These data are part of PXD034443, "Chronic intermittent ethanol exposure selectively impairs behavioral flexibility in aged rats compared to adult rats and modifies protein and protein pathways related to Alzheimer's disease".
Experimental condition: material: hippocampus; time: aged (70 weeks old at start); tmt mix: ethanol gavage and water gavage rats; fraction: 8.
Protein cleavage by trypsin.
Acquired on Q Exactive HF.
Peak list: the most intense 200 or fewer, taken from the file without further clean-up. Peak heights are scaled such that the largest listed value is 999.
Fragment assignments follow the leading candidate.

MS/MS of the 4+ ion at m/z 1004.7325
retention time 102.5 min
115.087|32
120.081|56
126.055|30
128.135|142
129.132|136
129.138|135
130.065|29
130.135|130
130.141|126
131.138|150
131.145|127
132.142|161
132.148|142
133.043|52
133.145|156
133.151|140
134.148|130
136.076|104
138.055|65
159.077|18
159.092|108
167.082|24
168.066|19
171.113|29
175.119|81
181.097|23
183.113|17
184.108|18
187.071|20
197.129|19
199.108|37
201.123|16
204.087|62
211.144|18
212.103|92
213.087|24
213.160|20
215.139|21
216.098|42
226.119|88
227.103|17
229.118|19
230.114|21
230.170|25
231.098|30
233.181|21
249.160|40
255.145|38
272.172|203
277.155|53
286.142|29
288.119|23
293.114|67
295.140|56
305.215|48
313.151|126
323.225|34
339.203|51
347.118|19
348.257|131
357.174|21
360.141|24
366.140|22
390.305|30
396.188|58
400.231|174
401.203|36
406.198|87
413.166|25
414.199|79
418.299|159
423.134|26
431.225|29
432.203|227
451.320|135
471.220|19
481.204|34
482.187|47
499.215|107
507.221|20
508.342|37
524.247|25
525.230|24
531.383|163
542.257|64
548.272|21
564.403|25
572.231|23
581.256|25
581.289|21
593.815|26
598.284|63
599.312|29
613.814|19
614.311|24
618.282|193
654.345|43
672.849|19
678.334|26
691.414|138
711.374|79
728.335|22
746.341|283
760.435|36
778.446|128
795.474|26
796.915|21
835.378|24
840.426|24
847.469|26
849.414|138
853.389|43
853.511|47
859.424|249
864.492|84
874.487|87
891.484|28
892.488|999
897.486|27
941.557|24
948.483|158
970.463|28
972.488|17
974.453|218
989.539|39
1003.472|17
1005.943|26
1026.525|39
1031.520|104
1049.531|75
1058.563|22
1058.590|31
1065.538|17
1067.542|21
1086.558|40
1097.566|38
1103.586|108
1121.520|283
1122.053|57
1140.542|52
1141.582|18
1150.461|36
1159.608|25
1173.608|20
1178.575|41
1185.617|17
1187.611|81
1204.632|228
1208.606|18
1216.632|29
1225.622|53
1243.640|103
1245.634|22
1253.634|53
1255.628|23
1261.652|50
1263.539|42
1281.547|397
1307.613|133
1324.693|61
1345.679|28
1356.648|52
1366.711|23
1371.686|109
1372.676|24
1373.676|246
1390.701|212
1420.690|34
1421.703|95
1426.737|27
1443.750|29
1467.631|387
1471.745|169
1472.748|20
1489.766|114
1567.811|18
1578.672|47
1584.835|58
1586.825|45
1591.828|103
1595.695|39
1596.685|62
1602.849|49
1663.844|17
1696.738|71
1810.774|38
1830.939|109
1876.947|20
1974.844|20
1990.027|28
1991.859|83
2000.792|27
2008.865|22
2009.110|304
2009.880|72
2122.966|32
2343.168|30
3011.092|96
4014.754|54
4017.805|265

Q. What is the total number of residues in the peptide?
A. Number of residues: 30.

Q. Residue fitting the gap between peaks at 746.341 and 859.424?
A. The gap is 113.083, which matches leucine or isoleucine (L/I), residue mass 113.084.

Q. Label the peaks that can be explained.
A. y1 (175.12), y2 (272.17), y3 (432.20), y4 (618.28), y5 (746.34), y6 (859.42), y7 (974.45), y8 (1121.52), y9 (1281.55), y10 (1467.63), y11 (1595.70), y12 (1696.74), y13 (1810.77), y15 (2008.87), b1 (418.30), b2 (531.38), b3 (691.41), b4 (778.45), b5 (892.49), b6 (989.54), b7 (1103.59), b8 (1204.63), b9 (1261.65), b10 (1390.70), b11 (1489.77), b12 (1602.85), y2-NH3 (255.15), y9-H2O (1263.54), y11-NH3 (1578.67), y15-NH3 (1991.86), b4-H2O (760.44), b5-H2O (874.49), b7-NH3 (1086.56), b8-NH3 (1187.61), b9-H2O (1243.64), b10-NH3 (1373.68), b11-H2O (1471.75), b12-H2O (1584.84), b14-H2O (1876.95), b15-H2O (1990.03), a1 (390.31), a5 (864.49), TG internal (159.08), PT-CO internal (171.11), PT-H2O internal (181.10), NP-CO internal (184.11), GE internal (187.07), PT internal (199.11), EV-CO internal (201.12), LP internal (211.14), NP internal (212.10), VL internal (213.16), NT internal (216.10), EV internal (229.12), TQ internal (230.11), LY-CO internal (249.16), LY internal (277.16), GEV internal (286.14), TGE internal (288.12), YE internal (293.11), PNT-H2O internal (295.14), PNT internal (313.15), WC(cam) internal (347.12), DIQ internal (357.17), LYE internal (406.20), PTNT internal (414.20), C(cam)FD internal (423.13), PNTGE internal (499.22), PTNTQ internal (542.26), QWC(cam)P internal (572.23), PNTGEV internal (598.28), PTNTQW internal (728.34), imm F (120.08), imm C(cam) (133.04), imm Y (136.08), imm W (159.09), tag ion (305.22), tag reporter (128.14), tag reporter (129.13), tag reporter (129.14), tag reporter (130.14), tag reporter (130.14), tag reporter (131.14), tag reporter (131.15), tag reporter (132.14), tag reporter (132.15), tag reporter (133.15), tag reporter (133.15), tag reporter (134.15), b11-H2O isotope (1472.75), y11 isotope (1596.69)

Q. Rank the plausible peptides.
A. (tmtpro)-ILC(cam)SNPNTGEVLYELPTNTQWC(cam)FDIQWC(cam)PR (confidence 99%)

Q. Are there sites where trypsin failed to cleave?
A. Missed sites: 0.

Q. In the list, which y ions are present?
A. y1, y2, y3, y4, y5, y6, y7, y8, y9, y10, y11, y12, y13 and y15.